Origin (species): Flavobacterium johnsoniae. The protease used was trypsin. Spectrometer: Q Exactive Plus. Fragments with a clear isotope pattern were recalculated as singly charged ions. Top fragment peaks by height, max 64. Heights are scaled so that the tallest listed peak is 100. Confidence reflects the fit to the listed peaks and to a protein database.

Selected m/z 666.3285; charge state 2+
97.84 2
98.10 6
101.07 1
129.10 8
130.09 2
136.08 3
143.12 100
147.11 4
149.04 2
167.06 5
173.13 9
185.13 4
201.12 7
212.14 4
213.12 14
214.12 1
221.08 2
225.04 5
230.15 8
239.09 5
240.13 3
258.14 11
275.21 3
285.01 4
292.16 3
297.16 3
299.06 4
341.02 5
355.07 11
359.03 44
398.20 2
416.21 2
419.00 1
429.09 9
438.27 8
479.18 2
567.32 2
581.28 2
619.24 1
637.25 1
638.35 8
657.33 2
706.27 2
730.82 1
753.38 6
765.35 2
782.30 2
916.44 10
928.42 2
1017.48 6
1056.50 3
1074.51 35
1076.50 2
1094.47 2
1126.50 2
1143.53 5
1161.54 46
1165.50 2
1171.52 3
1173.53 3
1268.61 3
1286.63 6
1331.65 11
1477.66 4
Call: [+57.0215]-LSGTYDAEYKK (confidence 65%); else something unlisted (confidence 35%)
Measured neutral mass: 1330.642 Da
Fragment assignments:
a1: 143.12
y10: 1161.54
y9: 1074.51
b2: 258.14
prec: 1331.65
y7: 916.44
a2: 230.15
y5: 638.35
y3: 438.27
y1-H2O: 129.10
y6: 753.38
y8: 1017.48
y10-H2O: 1143.53
y1: 147.11
y2: 275.21
y9-H2O: 1056.50
b2-H2O: 240.13
int(YK): 292.16
b3-H2O: 297.16
imm(Y): 136.08
prec-H2O(2+): 657.33
y10(2+): 581.28
y1-NH3: 130.09
b4: 416.21
y4: 567.32
int(YDAE): 479.18
b4-H2O: 398.20